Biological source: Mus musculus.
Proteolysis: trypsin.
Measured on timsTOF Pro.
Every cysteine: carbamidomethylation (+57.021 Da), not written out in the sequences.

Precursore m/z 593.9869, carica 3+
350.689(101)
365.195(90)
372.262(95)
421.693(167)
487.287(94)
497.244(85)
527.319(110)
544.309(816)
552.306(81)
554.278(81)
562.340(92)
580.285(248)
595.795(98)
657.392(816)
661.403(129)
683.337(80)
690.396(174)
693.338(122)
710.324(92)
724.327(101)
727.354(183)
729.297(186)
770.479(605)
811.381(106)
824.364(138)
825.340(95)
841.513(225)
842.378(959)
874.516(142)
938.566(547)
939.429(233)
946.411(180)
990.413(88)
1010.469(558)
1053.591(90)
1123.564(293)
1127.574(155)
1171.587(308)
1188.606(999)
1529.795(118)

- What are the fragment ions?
  365.195 b3, 372.262 y3, 421.693 b7++, 487.287 y4, 544.309 y5, 580.285 b5, 657.392 y6, 710.324 b6-NH3, 727.354 b6, 770.479 y7, 824.364 b7-H2O, 841.513 y8, 842.378 b7, 938.566 y9, 939.429 b8, 1010.469 b9, 1053.591 y10, 1529.795 y14

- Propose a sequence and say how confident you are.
  IHNNTFDPALIGDKPK (confidence 98%)